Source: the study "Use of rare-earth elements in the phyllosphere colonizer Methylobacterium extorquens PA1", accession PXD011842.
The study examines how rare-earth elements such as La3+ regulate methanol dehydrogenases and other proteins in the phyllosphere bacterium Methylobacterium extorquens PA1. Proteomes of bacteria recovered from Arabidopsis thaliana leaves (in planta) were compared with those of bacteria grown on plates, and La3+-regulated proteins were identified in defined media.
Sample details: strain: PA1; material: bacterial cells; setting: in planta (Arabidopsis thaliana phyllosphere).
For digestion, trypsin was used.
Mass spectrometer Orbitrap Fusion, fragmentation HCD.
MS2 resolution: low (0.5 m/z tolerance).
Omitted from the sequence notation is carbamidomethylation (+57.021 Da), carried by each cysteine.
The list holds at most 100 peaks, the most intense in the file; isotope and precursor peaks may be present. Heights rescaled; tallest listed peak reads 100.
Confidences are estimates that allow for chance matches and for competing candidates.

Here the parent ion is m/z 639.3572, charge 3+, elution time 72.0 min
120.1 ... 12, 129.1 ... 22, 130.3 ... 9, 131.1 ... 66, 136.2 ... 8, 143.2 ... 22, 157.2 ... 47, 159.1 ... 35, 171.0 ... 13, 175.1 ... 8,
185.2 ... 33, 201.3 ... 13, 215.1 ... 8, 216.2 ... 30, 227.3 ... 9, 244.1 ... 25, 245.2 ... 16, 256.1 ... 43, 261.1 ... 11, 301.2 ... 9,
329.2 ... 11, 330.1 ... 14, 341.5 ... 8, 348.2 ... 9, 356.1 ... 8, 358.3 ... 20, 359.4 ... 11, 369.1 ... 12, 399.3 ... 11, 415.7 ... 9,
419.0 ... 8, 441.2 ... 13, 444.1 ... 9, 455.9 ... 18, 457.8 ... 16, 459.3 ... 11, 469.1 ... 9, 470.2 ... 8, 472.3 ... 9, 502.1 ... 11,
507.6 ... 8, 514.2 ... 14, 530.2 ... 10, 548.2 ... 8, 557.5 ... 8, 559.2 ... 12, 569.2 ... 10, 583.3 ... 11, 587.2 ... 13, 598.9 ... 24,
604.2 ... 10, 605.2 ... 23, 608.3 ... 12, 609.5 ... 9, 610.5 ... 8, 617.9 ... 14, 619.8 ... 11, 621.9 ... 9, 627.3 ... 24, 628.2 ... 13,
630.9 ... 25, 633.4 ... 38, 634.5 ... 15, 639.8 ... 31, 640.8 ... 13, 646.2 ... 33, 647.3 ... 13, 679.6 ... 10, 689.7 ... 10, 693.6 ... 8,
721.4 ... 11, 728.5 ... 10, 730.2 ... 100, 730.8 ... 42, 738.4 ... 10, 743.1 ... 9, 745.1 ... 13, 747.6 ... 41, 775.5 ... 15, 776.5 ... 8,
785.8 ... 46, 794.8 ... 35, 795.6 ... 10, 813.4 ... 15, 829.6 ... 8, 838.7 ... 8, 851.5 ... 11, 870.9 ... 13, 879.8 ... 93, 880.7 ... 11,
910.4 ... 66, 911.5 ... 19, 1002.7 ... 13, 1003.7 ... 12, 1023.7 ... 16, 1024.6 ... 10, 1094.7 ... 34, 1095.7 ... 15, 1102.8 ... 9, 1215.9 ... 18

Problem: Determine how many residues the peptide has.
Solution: The peptide is 18 residues long.

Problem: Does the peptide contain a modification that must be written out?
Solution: Modifications to report: none.

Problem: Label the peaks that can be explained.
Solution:
| m/z | ion |
|---|---|
| 120.1 | immonium F |
| 129.1 | y1-H2O |
| 131.1 | a2 |
| 159.1 | b2 |
| 216.2 | b3 |
| 244.1 | y2 |
| 329.2 | b4 |
| 457.8 | b9^2+ |
| 502.1 | y9^2+ |
| 507.6 | b10^2+ |
| 633.4 | parent-H2O^3+ |
| 646.2 | y6 |
| 647.3 | y6 13C |
| 730.2 | y13^2+ |
| 775.5 | y7 |
| 776.5 | y7 13C |
| 794.8 | y14^2+ |
| 879.8 | y16^2+ |
| 1002.7 | y9 |

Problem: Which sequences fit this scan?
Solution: SAGLEPFLVVKEPGTFPK
Certainty: 0.99

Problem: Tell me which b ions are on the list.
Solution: b2, b3, b4, b9 and b10.

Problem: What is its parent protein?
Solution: Acyl-CoA dehydrogenase (BK022_22685, A0A1S1P1A2), residues 193 to 210; the same sequence is also encoded elsewhere (other genes: 2).

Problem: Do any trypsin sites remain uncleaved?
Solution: Total missed: 1 (after K11).